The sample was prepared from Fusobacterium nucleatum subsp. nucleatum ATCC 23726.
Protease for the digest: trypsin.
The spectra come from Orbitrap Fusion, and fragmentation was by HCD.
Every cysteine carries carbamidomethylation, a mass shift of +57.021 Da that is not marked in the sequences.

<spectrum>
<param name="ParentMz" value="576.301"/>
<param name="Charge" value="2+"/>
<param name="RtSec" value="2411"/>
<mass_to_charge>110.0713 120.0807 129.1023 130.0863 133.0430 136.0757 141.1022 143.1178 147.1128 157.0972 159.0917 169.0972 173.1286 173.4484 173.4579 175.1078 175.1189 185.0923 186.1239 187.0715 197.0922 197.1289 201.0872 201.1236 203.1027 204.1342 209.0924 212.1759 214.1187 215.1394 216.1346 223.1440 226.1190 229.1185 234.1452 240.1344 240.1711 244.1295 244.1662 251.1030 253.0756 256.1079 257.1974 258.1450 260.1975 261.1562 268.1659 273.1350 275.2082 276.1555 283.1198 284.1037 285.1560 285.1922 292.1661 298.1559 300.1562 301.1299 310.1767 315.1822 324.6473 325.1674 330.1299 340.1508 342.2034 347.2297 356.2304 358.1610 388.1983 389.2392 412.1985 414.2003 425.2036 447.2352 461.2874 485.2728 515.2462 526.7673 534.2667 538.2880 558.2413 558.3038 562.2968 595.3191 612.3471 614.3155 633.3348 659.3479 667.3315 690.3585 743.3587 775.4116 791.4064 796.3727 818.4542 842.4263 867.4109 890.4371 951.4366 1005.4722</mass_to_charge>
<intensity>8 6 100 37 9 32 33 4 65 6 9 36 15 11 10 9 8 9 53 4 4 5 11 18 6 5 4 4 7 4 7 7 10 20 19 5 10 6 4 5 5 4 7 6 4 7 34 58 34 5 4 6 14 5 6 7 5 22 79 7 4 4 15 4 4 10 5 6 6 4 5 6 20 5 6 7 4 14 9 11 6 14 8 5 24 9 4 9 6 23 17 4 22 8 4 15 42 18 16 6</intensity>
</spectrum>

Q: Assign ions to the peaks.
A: 129.1023 [y1-H2O] | 130.0863 [y1-NH3] | 136.0757 [imm(Y)] | 147.1128 [y1] | 169.0972 [b2-NH3] | 186.1239 [b2] | 292.1661 [y2-H2O] | 300.1562 [int AID] | 310.1767 [y2] | 340.1508 [int DIE-H2O] | 358.1610 [int DIE] | 425.2036 [y3] | 538.2880 [y4] | 614.3155 [b6] | 842.4263 [b8]

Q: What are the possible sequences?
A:
- KGDIEAIDYK (probable, 95%)

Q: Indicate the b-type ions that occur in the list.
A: b2, b6 and b8.

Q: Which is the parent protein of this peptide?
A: DNA 3'-5' helicase (HMPREF3221_00766, A0A133P441), residues 32 to 41; number of other genes with the same peptide: 2.

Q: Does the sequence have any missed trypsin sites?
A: 1 in total, after K1.